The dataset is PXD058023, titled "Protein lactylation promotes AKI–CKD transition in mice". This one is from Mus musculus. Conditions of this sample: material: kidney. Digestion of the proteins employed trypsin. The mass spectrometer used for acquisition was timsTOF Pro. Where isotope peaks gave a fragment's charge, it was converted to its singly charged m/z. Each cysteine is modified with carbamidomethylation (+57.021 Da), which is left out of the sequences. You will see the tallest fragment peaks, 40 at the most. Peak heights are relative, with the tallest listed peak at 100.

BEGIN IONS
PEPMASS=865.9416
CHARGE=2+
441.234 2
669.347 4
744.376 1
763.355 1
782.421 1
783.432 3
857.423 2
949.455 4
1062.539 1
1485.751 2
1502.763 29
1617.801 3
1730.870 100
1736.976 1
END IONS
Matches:
1) IDPEK(hib)LSVNSHFMK, about even, 40%
2) other, about even, 60%
Neutral mass: 1729.869 Da
Peak annotations:
ion	m/z
precursor+	1730.870
y12+	1502.763
y8+	949.455
b5+	669.347
y13+	1617.801
y12-NH3+	1485.751
precursor-NH3++	857.423
internal PEK(hib)	441.234
b6+	782.421
y9+	1062.539
y6+	763.355